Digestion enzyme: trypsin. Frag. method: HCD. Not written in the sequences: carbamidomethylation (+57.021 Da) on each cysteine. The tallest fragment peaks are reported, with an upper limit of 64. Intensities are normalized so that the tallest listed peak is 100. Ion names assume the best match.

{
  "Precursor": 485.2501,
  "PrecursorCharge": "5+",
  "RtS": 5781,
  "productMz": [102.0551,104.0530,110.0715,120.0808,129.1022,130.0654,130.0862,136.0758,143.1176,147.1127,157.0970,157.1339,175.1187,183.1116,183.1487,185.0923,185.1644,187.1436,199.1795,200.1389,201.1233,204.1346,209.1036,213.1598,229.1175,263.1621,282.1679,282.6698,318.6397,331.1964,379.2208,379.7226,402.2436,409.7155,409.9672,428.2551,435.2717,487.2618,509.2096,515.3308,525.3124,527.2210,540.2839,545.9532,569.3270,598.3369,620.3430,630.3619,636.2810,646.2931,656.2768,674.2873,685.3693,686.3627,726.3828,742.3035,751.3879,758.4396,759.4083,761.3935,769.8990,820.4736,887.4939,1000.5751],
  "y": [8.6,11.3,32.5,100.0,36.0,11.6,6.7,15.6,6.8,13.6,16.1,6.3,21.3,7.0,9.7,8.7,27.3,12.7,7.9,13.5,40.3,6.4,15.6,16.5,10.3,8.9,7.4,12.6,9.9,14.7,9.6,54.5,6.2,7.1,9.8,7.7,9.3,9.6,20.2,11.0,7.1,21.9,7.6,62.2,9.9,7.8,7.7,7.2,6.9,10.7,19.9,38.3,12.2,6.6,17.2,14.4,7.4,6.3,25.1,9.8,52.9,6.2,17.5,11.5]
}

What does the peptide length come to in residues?
Number of residues: 22.

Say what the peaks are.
[(175.1187, "y1 +R"), (402.2436, "y3 +NL"), (515.3308, "y4 +L"), (630.3619, "y5 +D"), (759.4083, "y6 +E"), (887.4939, "y7 +K"), (1000.5751, "y8 +L"), (569.3270, "y9^2 +H"), (726.3828, "y12^2 +ANE"), (769.8990, "y13^2 +S"), (545.9532, "y14^3 +P"), (209.1036, "b2 +HA"), (527.2210, "b6"), (674.2873, "b7 +F"), (761.3935, "y13-NH3^2"), (509.2096, "b6-H2O"), (656.2768, "b7-H2O"), (646.2931, "a7"), (157.0970, "int PS-CO"), (185.0923, "int PS"), (201.1233, "int DL-CO"), (229.1175, "int DL"), (102.0551, "Imm-E"), (110.0715, "Imm-H"), (120.0808, "Imm-F")]

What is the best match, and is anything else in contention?
HASSGSFLPSANEHLKEDLNLR, probability 99%

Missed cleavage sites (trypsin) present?
1 left uncut: after K16.

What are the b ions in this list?
b2, b6 and b7.

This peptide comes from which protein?
Glutaredoxin-3 (GLRX3, O76003), residues 115 to 136.

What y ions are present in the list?
y1, y3, y4, y5, y6, y7, y8, y9, y12, y13 and y14.